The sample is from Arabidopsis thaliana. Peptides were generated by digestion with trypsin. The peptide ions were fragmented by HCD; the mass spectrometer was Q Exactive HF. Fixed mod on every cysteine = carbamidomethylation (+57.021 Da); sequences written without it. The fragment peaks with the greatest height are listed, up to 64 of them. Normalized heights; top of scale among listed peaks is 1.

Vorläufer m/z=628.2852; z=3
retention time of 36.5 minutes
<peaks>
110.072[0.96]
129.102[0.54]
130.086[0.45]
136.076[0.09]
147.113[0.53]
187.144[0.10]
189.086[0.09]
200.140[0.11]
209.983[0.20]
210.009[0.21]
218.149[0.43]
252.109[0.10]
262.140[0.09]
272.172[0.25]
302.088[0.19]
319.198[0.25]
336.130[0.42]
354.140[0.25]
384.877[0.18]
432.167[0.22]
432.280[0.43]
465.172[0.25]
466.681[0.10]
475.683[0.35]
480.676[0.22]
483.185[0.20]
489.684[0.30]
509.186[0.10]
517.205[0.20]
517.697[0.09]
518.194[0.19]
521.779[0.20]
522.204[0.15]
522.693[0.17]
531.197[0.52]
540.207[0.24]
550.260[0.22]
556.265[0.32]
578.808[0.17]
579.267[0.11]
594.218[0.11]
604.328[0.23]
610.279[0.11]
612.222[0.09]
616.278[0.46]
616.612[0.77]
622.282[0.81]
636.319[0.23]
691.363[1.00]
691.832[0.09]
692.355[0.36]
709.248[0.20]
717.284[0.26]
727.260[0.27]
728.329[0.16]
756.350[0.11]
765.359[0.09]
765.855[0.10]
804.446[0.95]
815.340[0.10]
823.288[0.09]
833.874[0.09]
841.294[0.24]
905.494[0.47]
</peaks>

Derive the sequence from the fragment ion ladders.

The precursor at m/z 628.2852 with charge 3+ has a neutral mass of 1881.834 Da.

In the y series, reading runs from the C-terminus and begins at water plus a proton (19.018):
y1 147.113: +128.095 = K
y2 218.149: +71.036 = A
y3 319.198: +101.049 = T
y4 432.280: +113.082 = L/I
y6 604.328: +172.048 = maybe D + G; order not shown
y7 691.363: +87.035 = S
y8 804.446: +113.083 = L/I
y9 905.494: +101.048 = T
Beyond the last y ion, up to the whole peptide (MH+): 977.35 = an unassigned stretch

b ladder, starting at 1.007 for a proton, read from the N-terminus:
b 354.140: +353.133 = an unassigned stretch
b 483.185: +129.045 = E
b 612.222: +129.037 = E
b 727.260: +115.038 = possibly D
b 841.294: +114.034 = N

Given the precursor mass, the b ion at 841.294 and the y ion at 905.494 break bonds that are 137.06 apart: H

The steps fix <gap 353.133>EE<gap 115.038>NHTLS<gap 172.048>LTAK, where a mass stands for residues that they leave open. Each L may be isoleucine.

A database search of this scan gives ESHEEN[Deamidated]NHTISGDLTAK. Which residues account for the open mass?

- ESH: calculated 353.134, observed 353.133
- N[Deamidated]: calculated 115.027, observed 115.038
- GD: calculated 172.048, observed 172.048
Peptide mass: 1881.834 Da (calculated).

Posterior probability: 0.85
Not ruled out: ESHEENN[Deamidated]HTISGDLTAK - 0.15
Fragment matches for the first candidate: y1+ (147.113), y2+ (218.149), y3+ (319.198), y4+ (432.280), y6+ (604.328), y7+ (691.363), y8+ (804.446), y9+ (905.494), y10++ (521.779), y11++ (578.808), y12++ (636.319), y14++ (765.359), y15++ (833.874), b3+ (354.140), b4+ (483.185), b5+ (612.222), b6+ (727.260), b7+ (841.294), b8++ (489.684), b9++ (540.207), y1-H2O+ (129.102), y1-NH3+ (130.086), y2-H2O+ (200.140), y13-H2O++ (691.832), y14-H2O++ (756.350), b3-H2O+ (336.130), b4-H2O+ (465.172), b5-H2O+ (594.218), b6-H2O+ (709.248), b7-H2O+ (823.288), b8-H2O++ (480.676), b9-H2O++ (531.197), b13-H2O++ (717.284), a2+ (189.086), precursor-H2O+++ (622.282), int NH (252.109), immonium H (110.072), y14++ M+1 (765.855)